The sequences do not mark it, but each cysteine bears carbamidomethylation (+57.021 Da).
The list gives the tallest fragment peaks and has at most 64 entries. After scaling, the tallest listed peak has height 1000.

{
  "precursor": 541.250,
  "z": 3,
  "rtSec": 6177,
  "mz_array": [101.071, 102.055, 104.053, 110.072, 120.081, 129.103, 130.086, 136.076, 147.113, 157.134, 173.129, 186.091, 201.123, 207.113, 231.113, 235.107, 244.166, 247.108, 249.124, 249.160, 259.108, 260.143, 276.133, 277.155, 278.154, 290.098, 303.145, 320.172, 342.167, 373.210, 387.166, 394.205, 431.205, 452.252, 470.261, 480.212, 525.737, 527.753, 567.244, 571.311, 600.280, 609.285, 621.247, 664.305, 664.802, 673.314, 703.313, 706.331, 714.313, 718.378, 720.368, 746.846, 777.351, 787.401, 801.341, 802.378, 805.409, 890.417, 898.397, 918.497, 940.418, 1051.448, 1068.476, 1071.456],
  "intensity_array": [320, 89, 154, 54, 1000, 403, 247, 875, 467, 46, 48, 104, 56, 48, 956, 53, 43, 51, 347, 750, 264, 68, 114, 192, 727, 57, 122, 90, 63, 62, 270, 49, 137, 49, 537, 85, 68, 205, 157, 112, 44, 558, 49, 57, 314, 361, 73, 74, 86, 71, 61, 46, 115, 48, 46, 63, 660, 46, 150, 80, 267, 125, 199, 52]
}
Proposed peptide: EFQYRPSFSSDMK (prob. 0.99)
Modifications: none
Molecular formula: C72H104N18O23S
Share of listed intensity explained: 60%
Source protein: Liver carboxylesterase 1 (CES1, P23141)
Position in protein: 448-460
Neutral mass: 1620.728 Da
Order taken from the database: S10-D11
Fragment ions: {"immonium Q": 101.071, "a1": 102.055, "immonium M": 104.053, "immonium F": 120.081, "y1-H2O": 129.103, "y1-NH3": 130.086, "immonium Y": 136.076, "y1": 147.113, "SF-CO internal": 207.113, "SF internal": 235.107, "a2": 249.124, "b2-H2O": 259.108, "y2-H2O": 260.143, "FQ internal": 276.133, "y2": 278.154, "SSD internal": 290.098, "YR internal": 320.172, "b3-H2O": 387.166, "y4": 480.212, "y9(2+)": 527.753, "y5": 567.244, "y10-H2O(2+)": 600.280, "y10(2+)": 609.285, "PSFSSD internal": 621.247, "y11-H2O(2+)": 664.305, "y11-NH3(2+)": 664.802, "y11(2+)": 673.314, "b5-H2O": 706.331, "y6": 714.313, "y12(2+)": 746.846, "y7": 801.341, "b7-H2O": 890.417, "y8": 898.397}

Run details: The sample is from Homo sapiens. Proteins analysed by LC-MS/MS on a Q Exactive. Sample conditions: method: Q Exactive, LC-MS/MS. How were the ions fragmented? By HCD.